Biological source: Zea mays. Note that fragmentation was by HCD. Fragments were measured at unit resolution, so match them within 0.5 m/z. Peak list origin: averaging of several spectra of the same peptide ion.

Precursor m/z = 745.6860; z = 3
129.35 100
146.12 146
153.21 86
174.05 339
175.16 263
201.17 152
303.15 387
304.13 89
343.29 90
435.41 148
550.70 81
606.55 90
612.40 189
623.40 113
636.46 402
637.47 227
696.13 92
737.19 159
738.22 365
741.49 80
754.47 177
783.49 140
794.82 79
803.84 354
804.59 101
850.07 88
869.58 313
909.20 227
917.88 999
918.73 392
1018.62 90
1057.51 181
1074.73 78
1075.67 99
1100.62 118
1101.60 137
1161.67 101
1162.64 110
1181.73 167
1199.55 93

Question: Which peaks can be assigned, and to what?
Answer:
  175.16 y1+
  636.46 y5+
  783.49 y6+
  1074.73 y9+
  1161.67 y10+
  696.13 y12++
  803.84 y14++
  917.88 y16++
  174.05 b1+
  303.15 b2+
  146.12 a1+
  612.40 y16+++ or b5-H2O+
  1057.51 b9-NH3+ or y9-NH3+

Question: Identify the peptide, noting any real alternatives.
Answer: [+42.0106]-MEVPMNTTQSGPHFPVQHR
Probability: 0.99